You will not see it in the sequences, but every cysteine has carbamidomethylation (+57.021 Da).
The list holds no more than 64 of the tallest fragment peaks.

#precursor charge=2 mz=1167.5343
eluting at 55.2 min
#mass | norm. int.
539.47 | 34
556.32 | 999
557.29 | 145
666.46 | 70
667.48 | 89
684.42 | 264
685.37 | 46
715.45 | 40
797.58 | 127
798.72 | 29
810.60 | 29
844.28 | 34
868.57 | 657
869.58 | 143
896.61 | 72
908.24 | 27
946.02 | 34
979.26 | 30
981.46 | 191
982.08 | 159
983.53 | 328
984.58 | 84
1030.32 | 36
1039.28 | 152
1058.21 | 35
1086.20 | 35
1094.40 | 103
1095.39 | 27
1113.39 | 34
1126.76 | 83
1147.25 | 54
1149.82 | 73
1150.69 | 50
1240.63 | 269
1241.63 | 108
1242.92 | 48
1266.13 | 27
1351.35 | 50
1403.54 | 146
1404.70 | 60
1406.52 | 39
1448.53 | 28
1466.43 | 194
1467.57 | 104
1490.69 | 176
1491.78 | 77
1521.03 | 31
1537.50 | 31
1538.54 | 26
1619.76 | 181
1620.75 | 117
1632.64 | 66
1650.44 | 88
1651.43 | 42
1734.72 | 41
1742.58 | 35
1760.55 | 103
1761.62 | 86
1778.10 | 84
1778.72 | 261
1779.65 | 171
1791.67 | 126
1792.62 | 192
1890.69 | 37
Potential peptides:
1. WADAVGDESYAWDALQPHFR (99%)
Error: +1.7 ppm
Backbone bonds with an ion: 14 of 19
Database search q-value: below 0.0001
Marked peaks: 556.32 [y4] | 684.42 [y5] | 797.58 [y6] | 868.57 [y7] | 983.53 [y8] | 1240.63 [y10] | 1403.54 [y11] | 1490.69 [y12] | 1619.76 [y13] | 810.60 [y13^2+] | 1734.72 [y14] | 1791.67 [y15] | 896.61 [y15^2+] | 946.02 [y16^2+] | 981.46 [y17^2+] | 1039.28 [y18^2+] | 715.45 [b7] | 844.28 [b8] | 1094.40 [b10] | 1537.50 [b14] | 1778.72 [b16] | 666.46 [y5-H2O] | 1448.53 [b13-H2O] | 1632.64 [b15-H2O] | 557.29 [y4 M+1] | 685.37 [y5 M+1] | 798.72 [y6 M+1] | 869.58 [y7 M+1] | 984.58 [y8 M+1] | 1095.39 [b10 M+1] | 1241.63 [y10 M+1] | 1404.70 [y11 M+1] | 1491.78 [y12 M+1] | 1538.54 [b14 M+1] | 1620.75 [y13 M+1] | 1779.65 [b16 M+1]

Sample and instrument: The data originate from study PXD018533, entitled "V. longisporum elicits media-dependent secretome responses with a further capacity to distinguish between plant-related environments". In terms of species, the sample is from Verticillium longisporum. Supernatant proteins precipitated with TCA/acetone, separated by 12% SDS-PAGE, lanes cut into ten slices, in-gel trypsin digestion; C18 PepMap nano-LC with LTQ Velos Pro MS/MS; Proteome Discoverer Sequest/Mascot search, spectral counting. The sample: strain: Vl43; material: culture supernatant (exoproteome); medium: simulated xylem medium; time: 4 days in test medium after 4 days pre-culture. Proteins were digested with trypsin. How were the spectra acquired? On LTQ Orbitrap Velos, using CID. MS2 resolution: low (0.5 m/z tolerance).